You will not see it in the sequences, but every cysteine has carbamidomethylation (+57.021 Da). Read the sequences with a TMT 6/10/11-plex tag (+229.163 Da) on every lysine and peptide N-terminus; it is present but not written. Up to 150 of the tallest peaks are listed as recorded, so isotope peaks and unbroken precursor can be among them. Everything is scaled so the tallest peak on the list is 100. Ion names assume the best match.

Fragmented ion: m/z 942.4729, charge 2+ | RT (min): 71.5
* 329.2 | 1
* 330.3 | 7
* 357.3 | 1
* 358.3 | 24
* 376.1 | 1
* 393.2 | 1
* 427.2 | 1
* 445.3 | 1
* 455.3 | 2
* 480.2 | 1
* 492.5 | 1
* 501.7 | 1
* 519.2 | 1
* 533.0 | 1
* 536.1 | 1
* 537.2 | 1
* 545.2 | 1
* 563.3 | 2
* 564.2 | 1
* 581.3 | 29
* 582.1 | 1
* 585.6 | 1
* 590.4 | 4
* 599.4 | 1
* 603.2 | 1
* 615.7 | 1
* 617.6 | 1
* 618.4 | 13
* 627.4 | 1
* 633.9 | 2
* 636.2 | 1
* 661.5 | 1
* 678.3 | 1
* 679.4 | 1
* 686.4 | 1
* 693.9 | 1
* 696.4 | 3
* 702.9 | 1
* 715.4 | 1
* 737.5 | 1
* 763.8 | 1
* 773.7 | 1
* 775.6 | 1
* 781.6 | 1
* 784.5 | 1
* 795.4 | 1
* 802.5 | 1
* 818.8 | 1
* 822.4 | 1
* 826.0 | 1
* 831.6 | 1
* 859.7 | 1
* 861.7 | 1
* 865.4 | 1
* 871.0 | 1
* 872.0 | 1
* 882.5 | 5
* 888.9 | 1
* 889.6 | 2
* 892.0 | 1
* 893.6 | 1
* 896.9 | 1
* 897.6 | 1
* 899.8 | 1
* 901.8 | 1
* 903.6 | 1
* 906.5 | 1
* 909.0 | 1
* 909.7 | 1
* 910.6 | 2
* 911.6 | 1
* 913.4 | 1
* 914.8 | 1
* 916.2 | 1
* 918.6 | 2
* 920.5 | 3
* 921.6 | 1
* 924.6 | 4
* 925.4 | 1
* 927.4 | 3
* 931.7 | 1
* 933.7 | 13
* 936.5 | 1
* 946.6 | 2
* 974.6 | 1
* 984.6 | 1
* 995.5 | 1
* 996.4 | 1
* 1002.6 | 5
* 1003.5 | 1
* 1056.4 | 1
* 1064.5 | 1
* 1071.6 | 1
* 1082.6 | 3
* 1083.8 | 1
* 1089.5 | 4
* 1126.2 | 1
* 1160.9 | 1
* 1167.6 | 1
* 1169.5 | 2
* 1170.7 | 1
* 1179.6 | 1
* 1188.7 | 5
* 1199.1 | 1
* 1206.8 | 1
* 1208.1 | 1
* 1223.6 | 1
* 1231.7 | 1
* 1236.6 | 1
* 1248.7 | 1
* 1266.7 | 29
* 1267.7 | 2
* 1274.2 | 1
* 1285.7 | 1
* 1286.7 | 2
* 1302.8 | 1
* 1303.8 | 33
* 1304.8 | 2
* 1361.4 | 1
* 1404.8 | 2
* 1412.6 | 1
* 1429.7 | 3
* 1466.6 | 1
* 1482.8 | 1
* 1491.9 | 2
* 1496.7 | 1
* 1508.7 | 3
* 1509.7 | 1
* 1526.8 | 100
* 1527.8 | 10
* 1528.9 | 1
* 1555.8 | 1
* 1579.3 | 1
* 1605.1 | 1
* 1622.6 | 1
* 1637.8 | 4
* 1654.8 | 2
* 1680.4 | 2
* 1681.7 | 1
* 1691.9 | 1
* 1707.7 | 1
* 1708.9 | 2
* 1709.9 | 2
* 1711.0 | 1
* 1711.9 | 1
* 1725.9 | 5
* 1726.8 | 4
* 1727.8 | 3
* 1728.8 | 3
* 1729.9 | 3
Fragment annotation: 581.3 y5, 696.4 y6 +D, 882.5 y8 +SV, 1082.6 y10 +SL, 1266.7 y12 +PS, 633.9 y12^2, 1429.7 y13 +Y, 1526.8 y14 +P, 358.3 b1 +Q, 618.4 b3 +PY, 889.6 b6 +PSS, 1002.6 b7 +L, 1089.5 b8 +S, 1188.7 b9 +V, 1303.8 b10 +D, 1404.8 b11 +T, 1709.9 b14 +SMS, 1508.7 y14-H2O, 330.3 a1, 590.4 a3, 933.7 prec-H2O^2, 1003.5 b7+i, 1083.8 y10+i, 1267.7 y12+i, 1304.8 b10+i, 1527.8 y14+i, 1711.0 b14+i
Candidates: {"QPYPSSLSVDTSMSR": "99%"}
Precursor mass error: +0.8 ppm; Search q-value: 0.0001; Organism: Homo sapiens; Residues whose order the peaks leave open: P4-S5, S12-S14

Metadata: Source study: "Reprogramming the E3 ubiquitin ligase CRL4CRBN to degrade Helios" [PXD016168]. Sample organism: Homo sapiens. Experimental condition: run type: fraction series; strain: Jurkat; material: cells; health: T-cell acute lymphoblastic leukemia cell line; time: 4 hours; tmt channels: vehicle (DMSO) x3, ALV1 1 µM, ALV2 1 µM; fraction: 10. Peptides were produced with trypsin as the protease. Spectra were acquired by CID fragmentation; the instrument was Orbitrap Fusion Lumos. Fragments were measured at unit resolution, so match them within 0.5 m/z.